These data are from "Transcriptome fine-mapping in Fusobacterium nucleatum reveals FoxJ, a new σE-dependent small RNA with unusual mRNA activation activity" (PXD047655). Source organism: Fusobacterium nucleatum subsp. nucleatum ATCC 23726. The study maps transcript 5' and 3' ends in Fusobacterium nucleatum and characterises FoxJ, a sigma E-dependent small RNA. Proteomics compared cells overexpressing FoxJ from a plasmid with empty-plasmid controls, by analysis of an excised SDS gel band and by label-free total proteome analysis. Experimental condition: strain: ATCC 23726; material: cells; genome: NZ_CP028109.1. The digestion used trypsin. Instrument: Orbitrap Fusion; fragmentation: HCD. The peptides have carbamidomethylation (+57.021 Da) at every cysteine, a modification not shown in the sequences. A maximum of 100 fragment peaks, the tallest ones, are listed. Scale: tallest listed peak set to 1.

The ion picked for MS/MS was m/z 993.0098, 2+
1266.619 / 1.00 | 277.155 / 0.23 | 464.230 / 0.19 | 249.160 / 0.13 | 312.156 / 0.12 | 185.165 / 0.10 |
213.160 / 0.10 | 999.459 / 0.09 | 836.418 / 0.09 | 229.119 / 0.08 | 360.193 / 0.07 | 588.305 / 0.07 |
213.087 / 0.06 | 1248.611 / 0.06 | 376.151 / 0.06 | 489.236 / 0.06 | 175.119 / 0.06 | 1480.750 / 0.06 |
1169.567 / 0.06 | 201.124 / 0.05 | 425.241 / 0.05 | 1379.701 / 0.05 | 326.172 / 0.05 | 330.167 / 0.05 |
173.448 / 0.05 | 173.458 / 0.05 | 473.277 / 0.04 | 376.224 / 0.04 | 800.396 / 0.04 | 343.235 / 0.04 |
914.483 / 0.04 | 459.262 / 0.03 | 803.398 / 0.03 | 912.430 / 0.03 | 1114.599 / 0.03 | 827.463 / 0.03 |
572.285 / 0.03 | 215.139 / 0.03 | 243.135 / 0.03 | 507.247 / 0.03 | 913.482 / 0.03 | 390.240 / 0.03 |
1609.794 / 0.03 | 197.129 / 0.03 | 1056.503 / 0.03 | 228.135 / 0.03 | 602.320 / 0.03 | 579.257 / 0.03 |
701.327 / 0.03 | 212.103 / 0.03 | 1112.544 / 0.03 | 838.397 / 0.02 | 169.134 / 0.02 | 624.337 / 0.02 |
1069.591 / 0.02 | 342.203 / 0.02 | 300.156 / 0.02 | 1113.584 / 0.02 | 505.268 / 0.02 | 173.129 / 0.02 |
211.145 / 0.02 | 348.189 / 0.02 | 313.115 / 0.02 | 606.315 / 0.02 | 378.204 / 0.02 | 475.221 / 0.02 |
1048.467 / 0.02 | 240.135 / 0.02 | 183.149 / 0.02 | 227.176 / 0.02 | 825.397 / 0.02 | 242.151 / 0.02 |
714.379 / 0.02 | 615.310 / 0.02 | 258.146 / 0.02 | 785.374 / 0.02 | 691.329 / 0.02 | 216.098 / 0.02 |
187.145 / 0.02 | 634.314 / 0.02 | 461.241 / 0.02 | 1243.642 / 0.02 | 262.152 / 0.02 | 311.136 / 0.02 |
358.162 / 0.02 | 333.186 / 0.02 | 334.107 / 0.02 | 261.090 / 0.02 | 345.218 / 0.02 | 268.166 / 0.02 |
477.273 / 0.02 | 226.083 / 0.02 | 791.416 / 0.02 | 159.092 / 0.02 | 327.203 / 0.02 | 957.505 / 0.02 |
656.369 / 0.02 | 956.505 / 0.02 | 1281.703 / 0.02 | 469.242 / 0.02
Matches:
  YLVETIPGISSFVDMASR 99%
Modifications: none | Monoisotopic mass: 1983.9976 Da | Precursor error: +3.8 ppm | Matched intensity: 63% | Bond coverage: 15 of 17 | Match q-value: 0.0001 | Source protein: Cobalt-precorrin-2 C(20)-methyltransferase (cobI, D5RA02) | Species: Fusobacterium nucleatum | Measured neutral mass: 1984.005 Da | Order not shown by the fragments: Y1-L2, F12-V13
Matched peaks:
mz,ion
173.129,int(IS-CO)
175.119,y1
183.149,int(IP-CO)
185.165,int(LV-CO)
187.145,int(TI-CO)
197.129,int(TI-H2O)
201.124,int(IS)
211.145,int(IP)
213.160,int(LV)
215.139,int(TI)
229.119,int(VE)
240.135,int(GIS-H2O)
249.160,a2
258.146,int(GIS)
262.152,y2
268.166,int(IPG)
277.155,b2
312.156,int(VET-H2O)
330.167,int(VET)
333.186,y3
342.203,int(LVE)
376.224,b3
464.230,y4
477.273,a4
505.268,b4
579.257,y5
588.305,b5-H2O
606.315,b5
825.397,y7
912.430,y8
999.459,y9
1112.544,y10
1169.567,y11
1248.611,y12-H2O
1266.619,y12
1379.701,y13
1480.750,y14
1609.794,y15